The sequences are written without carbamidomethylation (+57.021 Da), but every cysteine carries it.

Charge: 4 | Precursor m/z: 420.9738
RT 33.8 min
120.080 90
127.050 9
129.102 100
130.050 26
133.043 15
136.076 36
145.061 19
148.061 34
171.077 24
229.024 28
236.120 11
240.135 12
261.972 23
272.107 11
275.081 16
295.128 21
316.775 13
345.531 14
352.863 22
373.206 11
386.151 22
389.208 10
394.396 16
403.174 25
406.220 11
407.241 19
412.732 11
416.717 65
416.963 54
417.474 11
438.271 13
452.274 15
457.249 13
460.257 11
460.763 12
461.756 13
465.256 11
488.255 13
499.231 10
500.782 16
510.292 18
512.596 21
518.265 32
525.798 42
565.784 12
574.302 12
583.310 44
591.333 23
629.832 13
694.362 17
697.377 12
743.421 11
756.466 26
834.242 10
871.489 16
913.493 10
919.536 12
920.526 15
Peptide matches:
* KCGGIDKRTIEKFE, near certain
Chemical formula: C72H121N21O23S; Monoisotopic mass: 1679.8665 Da; Precursor mass error: -0.2 ppm; Explained intensity: 40%; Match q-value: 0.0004; Order not shown by the fragments: C2-G4, R8-E11
What each peak is: 120.080 [imm(F)], 416.717 [precursor-NH3⁴⁺], 583.310 [y9²⁺], 525.798 [y8²⁺], 148.061 [y1], 518.265 [y13³⁺], 130.050 [y1-H2O], 403.174 [b4], 386.151 [b4-NH3], 295.128 [y2], 275.081 [int. CGG], 133.043 [imm(C(cam))], 629.832 [b11²⁺], 461.756 [y7²⁺], 574.302 [y9-H2O²⁺], 272.107 [b2-NH3], 389.208 [y9³⁺], 499.231 [b5-NH3]

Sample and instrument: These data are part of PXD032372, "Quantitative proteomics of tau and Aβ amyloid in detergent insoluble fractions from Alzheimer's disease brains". Species: Homo sapiens. Sample conditions: material: frontal cortex; clinical group: Alzheimer's disease. Enzyme: Lys-N. MS instrument: Orbitrap Eclipse | fragmentation: HCD.